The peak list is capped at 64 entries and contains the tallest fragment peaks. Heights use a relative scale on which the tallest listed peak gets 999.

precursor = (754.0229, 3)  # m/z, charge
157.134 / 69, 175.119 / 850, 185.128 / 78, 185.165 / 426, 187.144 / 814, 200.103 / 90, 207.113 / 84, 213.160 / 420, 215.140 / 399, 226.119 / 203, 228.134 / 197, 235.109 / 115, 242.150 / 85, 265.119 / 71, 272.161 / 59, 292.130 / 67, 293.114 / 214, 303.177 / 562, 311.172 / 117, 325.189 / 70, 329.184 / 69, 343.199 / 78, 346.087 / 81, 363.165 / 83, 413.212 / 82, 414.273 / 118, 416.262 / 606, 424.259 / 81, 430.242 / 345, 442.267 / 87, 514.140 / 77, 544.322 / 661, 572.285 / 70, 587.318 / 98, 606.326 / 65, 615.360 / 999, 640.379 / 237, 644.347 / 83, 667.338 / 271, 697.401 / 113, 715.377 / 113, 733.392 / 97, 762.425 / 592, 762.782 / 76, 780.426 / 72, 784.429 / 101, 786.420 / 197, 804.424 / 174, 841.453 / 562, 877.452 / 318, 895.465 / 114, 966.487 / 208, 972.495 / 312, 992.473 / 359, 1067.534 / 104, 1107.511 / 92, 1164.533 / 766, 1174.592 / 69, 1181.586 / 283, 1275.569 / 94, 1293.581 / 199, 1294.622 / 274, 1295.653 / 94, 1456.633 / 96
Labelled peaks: int. LA-CO at 157.13, y(1) at 175.12, int. LA at 185.13, a(2) at 187.14, int. AQ at 200.10, int. AY-CO at 207.11, b(2) at 215.14, int. AGV at 228.13, int. AY at 235.11, int. QI at 242.15, int. YE-CO at 265.12, int. YGA at 292.13, int. YE at 293.11, y(2) at 303.18, b(4)-H2O at 325.19, b(4) at 343.20, int. DDD at 346.09, int. YGAA at 363.17, a(5) at 414.27, y(3) at 416.26, b(5)-H2O at 424.26, b(5) at 442.27, y(4) at 544.32, b(6)-H2O at 587.32, y(5) at 615.36, b(7)-H2O at 644.35, b(8)-H2O at 715.38, b(8) at 733.39, y(6) at 762.43, b(9)-H2O at 786.42, b(9) at 804.42, y(7) at 877.45, y(8) at 992.47, y(9) at 1107.51, y(10) at 1164.53, y(11)-H2O at 1275.57, y(11) at 1293.58, y(12) at 1456.63
Possible sequences: {"TLAGVYGAAYEGDDDFAQIQR": 0.99}
PTMs: none; Formula: C99H146N26O35; Calculated mass: 2259.0444 Da; Share of listed intensity explained: 67%; Species: Paracoccus denitrificans; Measured neutral mass: 2259.047 Da; Order not shown by the fragments: T1-L2, A3-G4, Y6-A8

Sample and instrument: The origin of the sample is Paracoccus denitrificans PD1222. Sample details: strain: PD1222; material: cells; time: mid-exponential phase; extract: SDS lysate, tryptic peptides (SP3). The digest was prepared with trypsin. Measured on Q Exactive.